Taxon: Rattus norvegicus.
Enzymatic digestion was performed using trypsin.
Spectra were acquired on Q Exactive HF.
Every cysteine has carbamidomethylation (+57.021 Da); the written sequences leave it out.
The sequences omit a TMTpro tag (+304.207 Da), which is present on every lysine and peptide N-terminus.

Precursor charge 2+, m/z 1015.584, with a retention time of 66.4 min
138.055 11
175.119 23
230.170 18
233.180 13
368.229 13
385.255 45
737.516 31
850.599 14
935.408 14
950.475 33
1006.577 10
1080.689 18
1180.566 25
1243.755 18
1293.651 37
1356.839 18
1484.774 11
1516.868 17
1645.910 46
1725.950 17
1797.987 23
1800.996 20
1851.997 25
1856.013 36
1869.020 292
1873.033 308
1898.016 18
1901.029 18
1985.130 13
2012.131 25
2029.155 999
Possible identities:
1) KITEYLCEPLR (0.99)
PTMs: only the fixed ones; Molecular formula: C79[13C]14H154N18[15N]4O25S; Theoretical neutral mass: 2029.1527 Da; Cleavages seen: 8 of 10; Precursor neutral mass: 2029.153 Da; Peptide ends: one end was not made by the enzyme
Fragment assignments:
175.12,y1
368.23,y3-NH3
385.26,y3
737.52,b1
850.60,b2
950.48,y7
1006.58,prec-H2O++
1080.69,b4
1180.57,y9
1243.76,b5
1293.65,y10
1356.84,b6
1516.87,b7
1645.91,b8
1725.95,b9-NH3